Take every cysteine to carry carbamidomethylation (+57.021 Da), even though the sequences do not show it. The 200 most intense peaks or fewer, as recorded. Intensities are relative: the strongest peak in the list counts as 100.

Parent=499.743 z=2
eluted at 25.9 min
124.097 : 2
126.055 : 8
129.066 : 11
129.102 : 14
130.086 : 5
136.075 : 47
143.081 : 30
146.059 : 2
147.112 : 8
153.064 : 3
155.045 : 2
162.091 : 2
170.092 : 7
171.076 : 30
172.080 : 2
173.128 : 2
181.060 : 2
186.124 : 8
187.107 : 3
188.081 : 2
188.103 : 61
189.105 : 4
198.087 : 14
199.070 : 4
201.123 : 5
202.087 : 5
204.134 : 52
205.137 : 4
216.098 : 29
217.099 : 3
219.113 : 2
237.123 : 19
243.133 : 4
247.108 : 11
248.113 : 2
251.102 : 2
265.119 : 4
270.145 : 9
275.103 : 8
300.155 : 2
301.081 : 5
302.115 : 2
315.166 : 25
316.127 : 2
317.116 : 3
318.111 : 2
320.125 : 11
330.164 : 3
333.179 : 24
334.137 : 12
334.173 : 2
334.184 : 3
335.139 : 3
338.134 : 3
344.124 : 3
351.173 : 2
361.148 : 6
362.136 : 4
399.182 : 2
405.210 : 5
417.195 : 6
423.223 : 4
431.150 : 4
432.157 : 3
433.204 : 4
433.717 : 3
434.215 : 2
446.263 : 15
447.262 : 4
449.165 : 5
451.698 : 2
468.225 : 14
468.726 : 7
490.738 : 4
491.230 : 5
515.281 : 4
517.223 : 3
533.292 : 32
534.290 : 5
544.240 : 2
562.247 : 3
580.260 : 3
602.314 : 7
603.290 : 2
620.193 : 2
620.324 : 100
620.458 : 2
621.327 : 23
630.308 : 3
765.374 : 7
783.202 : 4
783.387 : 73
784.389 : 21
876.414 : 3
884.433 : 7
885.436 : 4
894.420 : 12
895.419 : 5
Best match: NTYSSLEGK
P(correct): 99%
Modifications: none
Molecular formula: C42H67N11O17
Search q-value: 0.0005
Fragment annotation: 147.112 y1; 204.134 y2; 333.179 y3; 446.263 y4; 533.292 y5; 620.324 y6; 783.387 y7; 884.433 y8; 216.098 b2; 129.102 y1-H2O; 130.086 y1-NH3; 186.124 y2-H2O; 187.107 y2-NH3; 315.166 y3-H2O; 515.281 y5-H2O; 602.314 y6-H2O; 765.374 y7-H2O; 433.717 y8-H2O++; 198.087 b2-H2O; 199.070 b2-NH3; 361.148 b3-H2O; 362.136 b3-NH3; 449.165 b4-NH3; 188.103 a2; 490.738 parent-H2O++; 491.230 parent-NH3++; 173.128 SL-CO internal; 201.123 SL internal; 237.123 TY-CO internal; 243.133 LE internal; 247.108 TY-H2O internal; 251.102 YS internal; 265.119 TY internal; 300.155 LEG internal; 320.125 YSS-H2O internal; 330.164 SLE internal; 338.134 YSS internal; 417.195 SSLE internal; 136.075 imm(Y); 189.105 a2 13C; 205.137 y2 13C; 217.099 b2 13C; 248.113 TY-H2O internal 13C; 334.184 y3 13C; 434.215 y8-H2O++ 13C; 447.262 y4 13C; 621.327 y6 13C; 784.389 y7 13C; 885.436 y8 13C

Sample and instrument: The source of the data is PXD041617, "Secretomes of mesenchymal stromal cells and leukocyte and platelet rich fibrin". Sample species: Homo sapiens. Sample conditions: material: L-PRF conditioned medium; extract: conditioned medium, 3 kDa ultrafiltration. Peptides were generated by digestion with trypsin. The instrument in this experiment was LTQ Orbitrap Elite; ions were fragmented by HCD.